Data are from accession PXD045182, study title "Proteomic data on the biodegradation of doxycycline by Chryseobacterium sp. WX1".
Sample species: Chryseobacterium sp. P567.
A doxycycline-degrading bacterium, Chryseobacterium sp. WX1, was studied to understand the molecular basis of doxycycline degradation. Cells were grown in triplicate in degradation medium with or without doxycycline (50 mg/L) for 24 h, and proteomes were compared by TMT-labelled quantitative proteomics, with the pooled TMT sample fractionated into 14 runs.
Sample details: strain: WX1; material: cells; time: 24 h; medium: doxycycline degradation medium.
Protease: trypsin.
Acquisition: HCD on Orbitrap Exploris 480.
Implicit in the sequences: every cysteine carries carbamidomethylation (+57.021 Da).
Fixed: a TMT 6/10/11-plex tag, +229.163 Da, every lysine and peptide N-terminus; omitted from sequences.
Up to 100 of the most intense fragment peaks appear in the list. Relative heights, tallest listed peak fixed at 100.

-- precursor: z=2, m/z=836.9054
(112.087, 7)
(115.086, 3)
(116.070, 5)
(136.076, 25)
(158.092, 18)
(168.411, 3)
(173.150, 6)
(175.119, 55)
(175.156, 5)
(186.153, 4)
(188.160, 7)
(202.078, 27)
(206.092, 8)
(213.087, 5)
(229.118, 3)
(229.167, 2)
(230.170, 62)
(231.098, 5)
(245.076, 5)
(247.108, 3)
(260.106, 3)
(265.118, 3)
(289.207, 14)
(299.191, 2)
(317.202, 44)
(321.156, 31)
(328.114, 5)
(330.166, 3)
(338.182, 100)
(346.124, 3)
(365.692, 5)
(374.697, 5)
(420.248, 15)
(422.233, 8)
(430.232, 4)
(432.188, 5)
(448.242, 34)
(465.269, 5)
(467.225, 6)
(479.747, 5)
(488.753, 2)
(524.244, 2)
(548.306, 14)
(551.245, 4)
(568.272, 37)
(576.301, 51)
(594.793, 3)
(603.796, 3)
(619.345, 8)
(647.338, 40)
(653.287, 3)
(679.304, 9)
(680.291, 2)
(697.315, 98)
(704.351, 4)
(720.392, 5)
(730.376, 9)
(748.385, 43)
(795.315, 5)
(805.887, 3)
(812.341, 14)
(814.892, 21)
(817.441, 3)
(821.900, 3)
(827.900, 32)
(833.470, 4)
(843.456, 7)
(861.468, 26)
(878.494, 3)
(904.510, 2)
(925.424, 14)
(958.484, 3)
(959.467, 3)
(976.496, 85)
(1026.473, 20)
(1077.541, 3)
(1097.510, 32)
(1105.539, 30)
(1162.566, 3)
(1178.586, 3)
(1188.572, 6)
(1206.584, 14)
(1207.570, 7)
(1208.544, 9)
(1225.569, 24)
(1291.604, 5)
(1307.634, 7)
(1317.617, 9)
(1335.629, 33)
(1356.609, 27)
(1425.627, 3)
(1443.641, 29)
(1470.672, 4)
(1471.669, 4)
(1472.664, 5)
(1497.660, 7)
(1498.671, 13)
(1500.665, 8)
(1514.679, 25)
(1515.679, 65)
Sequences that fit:
- SMQATLDETEYR (99%)
PTMs: only the fixed ones
Formula: C67[13C]4H114N17[15N]O26S
Calculated mass: 1671.7977 Da
Error: -0.9 ppm
Matched intensity: 78%
Measured neutral mass: 1671.796 Da
Residues whose order the peaks leave open: none
Annotated peaks: 112.087 = immonium R-17, 136.076 = immonium Y, 158.092 = y(1)-17, 175.119 = y(1), 213.087 = ET-18 internal, 229.118 = LD internal, 230.170 = tag ion, 231.098 = ET internal, 245.076 = DE internal, 260.106 = MQ internal, 289.207 = a(1), 317.202 = b(1), 321.156 = y(2)-17, 328.114 = DET-18 internal, 330.166 = TLD internal, 338.182 = y(2), 346.124 = DET internal, 420.248 = a(2), 430.232 = b(2)-18, 432.188 = MQAT internal, 448.242 = b(2), 467.225 = y(3), 548.306 = a(3), 551.245 = y(4)-17, 568.272 = y(4), 576.301 = b(3), 619.345 = a(4), 647.338 = b(4), 679.304 = y(5)-18, 680.291 = y(5)-17, 697.315 = y(5), 720.392 = a(5), 730.376 = b(5)-18, 748.385 = b(5), 795.315 = y(6)-17, 812.341 = y(6), 827.900 = precursor-18^2, 833.470 = a(6), 843.456 = b(6)-18, 861.468 = b(6), 925.424 = y(7), 958.484 = b(7)-18, 959.467 = b(7)-17, 976.496 = b(7), 1026.473 = y(8), 1077.541 = a(8), 1097.510 = y(9), 1105.539 = b(8), 1178.586 = a(9), 1188.572 = b(9)-18, 1206.584 = b(9), 1208.544 = y(10)-17, 1225.569 = y(10), 1307.634 = a(10), 1317.617 = b(10)-18, 1335.629 = b(10), 1356.609 = y(11)